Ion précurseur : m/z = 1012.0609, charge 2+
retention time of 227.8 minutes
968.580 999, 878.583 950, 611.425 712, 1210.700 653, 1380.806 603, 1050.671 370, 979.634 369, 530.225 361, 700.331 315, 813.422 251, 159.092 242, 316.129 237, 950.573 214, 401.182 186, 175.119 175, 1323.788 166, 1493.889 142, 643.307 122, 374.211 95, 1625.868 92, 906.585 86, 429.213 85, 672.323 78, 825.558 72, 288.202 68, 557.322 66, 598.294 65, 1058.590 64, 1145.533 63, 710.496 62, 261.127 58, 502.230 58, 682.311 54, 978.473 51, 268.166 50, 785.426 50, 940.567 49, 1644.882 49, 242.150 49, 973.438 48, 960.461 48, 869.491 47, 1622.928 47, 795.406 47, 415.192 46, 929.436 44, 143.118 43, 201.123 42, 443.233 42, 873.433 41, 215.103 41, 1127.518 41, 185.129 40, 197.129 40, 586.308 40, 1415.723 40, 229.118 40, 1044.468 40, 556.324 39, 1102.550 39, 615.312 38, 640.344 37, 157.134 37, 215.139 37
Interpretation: DVWELGLC[+57.0215]ATPAVPLLIR
Match probability: 99%
Mods: carbamidomethylation on C8
Chemical formula: C93H151N23O25S
Precursor mass error: +5.0 ppm
Intensity explained: 69%
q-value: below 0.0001
Measured neutral mass: 2022.107 Da
Order not fixed by the main ion series: D1-V2, P11-A12, P14-L16
Assignments:
968.580 999 "n/a", 878.583 950 "y8", 611.425 712 "y5", 1210.700 653 "y11", 1380.806 603 "y13", 1050.671 370 "y10", 979.634 369 "y9", 530.225 361 "b4", 700.331 315 "b6", 813.422 251 "b7", 159.092 242 "immonium W", 316.129 237 "internal WE", 950.573 214 "n/a", 401.182 186 "b3", 175.119 175 "y1", 1323.788 166 "y12", 1493.889 142 "y14", 643.307 122 "b5", 374.211 95 "n/a", 1625.868 92 "n/a", 906.585 86 "n/a", 429.213 85 "internal WEL", 672.323 78 "n/a", 825.558 72 "n/a", 288.202 68 "y2", 557.322 66 "n/a", 598.294 65 "n/a", 1058.590 64 "n/a", 1145.533 63 "b10", 710.496 62 "y6", 261.127 58 "n/a", 502.230 58 "a4", 682.311 54 "n/a", 978.473 51 "n/a", 268.166 50 "internal PAV", 785.426 50 "n/a", 940.567 49 "n/a", 1644.882 49 "n/a", 242.150 49 "n/a", 973.438 48 "b8", 960.461 48 "n/a", 869.491 47 "n/a", 1622.928 47 "y15", 795.406 47 "b7-H2O", 415.192 46 "n/a", 929.436 44 "n/a", 143.118 43 "n/a", 201.123 42 "n/a", 443.233 42 "n/a", 873.433 41 "n/a", 215.103 41 "b2", 1127.518 41 "b10-H2O", 185.129 40 "n/a", 197.129 40 "internal VP", 586.308 40 "n/a", 1415.723 40 "n/a", 229.118 40 "n/a", 1044.468 40 "n/a", 556.324 39 "n/a", 1102.550 39 "n/a", 615.312 38 "a5", 640.344 37 "n/a", 157.134 37 "n/a", 215.139 37 "n/a"

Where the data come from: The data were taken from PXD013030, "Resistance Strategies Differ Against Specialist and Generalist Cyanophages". Experimental condition: organism: Synechococcus; treatment: cyanophage infection. Enzyme used for proteolysis: trypsin. Instrument used: Q Exactive. Fragmentation used: HCD.